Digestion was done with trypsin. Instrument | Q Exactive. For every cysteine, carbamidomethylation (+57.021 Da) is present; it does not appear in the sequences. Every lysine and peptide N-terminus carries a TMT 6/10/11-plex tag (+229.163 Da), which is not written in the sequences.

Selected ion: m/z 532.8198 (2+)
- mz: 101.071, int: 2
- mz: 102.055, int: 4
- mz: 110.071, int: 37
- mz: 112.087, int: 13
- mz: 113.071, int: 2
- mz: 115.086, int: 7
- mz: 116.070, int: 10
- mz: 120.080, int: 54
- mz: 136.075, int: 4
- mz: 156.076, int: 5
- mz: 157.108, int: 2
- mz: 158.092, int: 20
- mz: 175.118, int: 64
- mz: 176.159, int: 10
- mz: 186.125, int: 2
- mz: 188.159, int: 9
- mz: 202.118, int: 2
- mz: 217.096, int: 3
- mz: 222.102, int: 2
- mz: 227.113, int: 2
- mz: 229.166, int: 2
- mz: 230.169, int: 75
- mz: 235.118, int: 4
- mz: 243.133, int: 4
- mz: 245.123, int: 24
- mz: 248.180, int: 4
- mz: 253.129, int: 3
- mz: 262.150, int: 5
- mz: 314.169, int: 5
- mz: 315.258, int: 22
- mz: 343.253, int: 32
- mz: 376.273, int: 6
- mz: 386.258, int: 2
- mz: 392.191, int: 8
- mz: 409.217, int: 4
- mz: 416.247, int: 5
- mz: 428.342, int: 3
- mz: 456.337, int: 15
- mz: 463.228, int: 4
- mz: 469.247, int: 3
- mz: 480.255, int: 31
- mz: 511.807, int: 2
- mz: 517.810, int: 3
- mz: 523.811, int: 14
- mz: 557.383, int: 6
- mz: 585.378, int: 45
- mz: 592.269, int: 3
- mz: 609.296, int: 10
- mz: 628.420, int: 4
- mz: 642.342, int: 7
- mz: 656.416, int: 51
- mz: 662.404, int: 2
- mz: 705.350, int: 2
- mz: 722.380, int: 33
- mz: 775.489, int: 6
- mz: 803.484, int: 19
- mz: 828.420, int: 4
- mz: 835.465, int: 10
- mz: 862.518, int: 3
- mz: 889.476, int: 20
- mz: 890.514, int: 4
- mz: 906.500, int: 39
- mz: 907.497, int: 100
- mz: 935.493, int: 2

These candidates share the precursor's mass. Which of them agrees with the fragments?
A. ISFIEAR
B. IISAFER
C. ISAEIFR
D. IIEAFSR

Option D: IIEAFSR.

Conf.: confident, 99%
Labelled peaks: 102.06 is immonium E, 112.09 is immonium R-NH3, 120.08 is immonium F, 157.11 is y1-H2O, 158.09 is y1-NH3, 175.12 is y1, 230.17 is tag ion, 243.13 is int. IE, 245.12 is y2-NH3, 262.15 is y2, 314.17 is int. IEA, 315.26 is a1, 343.25 is b1, 392.19 is y3-NH3, 409.22 is y3, 428.34 is a2, 456.34 is b2, 463.23 is y4-NH3, 480.26 is y4, 523.81 is parent-H2O++, 557.38 is a3, 585.38 is b3, 592.27 is y5-NH3, 609.30 is y5, 628.42 is a4, 656.42 is b4, 705.35 is y6-NH3, 722.38 is y6, 775.49 is a5, 803.48 is b5, 862.52 is a6, 890.51 is b6